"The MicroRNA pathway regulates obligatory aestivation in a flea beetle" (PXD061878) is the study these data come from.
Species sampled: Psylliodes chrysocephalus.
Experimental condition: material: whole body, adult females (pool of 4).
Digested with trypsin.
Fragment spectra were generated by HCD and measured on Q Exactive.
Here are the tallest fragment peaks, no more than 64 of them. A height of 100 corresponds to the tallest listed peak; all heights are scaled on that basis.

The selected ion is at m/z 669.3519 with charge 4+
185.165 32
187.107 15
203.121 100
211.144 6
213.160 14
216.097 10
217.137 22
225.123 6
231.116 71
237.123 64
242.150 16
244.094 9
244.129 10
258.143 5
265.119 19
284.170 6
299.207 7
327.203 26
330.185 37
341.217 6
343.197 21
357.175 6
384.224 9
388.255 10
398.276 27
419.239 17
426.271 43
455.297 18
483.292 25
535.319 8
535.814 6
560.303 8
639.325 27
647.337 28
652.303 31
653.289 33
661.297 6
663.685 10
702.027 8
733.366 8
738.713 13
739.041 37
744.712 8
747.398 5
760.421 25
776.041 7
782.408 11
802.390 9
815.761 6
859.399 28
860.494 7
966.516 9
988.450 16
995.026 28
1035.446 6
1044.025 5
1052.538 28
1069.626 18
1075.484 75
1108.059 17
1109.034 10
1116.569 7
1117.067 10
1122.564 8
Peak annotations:
* 388.255 = y3 +LQK
* 560.303 = y5 +GD
* 647.337 = y6 +S
* 760.421 = y7 +I
* 1069.626 = y10 +PLV
* 535.319 = y10^2
* 966.516 = y17^2
* 995.026 = y18^2 +G
* 663.685 = y18^3
* 1052.538 = y19^2 +D
* 702.027 = y19^3
* 1116.569 = y20^2 +Q
* 744.712 = y20^3
* 782.408 = y21^3 +I
* 231.116 = b2 +MV
* 330.185 = b3 +V
* 258.143 = y2-NH3
* 1044.025 = y19-NH3^2
* 1108.059 = y20-NH3^2
* 203.121 = a2
* 341.217 = int. VIQ
* 357.175 = int. IQD
* 1117.067 = y20^2 M+1
Interpretation: MVVIQDGPNQEHEKPLVISGDLQK (highly likely, 90%)
Mass error: -0.4 ppm | Intensity explained: 38% | Backbone bonds with an ion: 11 of 23 | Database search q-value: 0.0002 | Source protein: K Homology domain-containing protein (PSYICH_LOCUS3491, A0A9P0CEI0)
Likely also present: TYSEGYGYPFR [z=2] - b2 265.119, y3 419.239, y5 639.325, y6 802.390, y8 988.450, y9 1075.484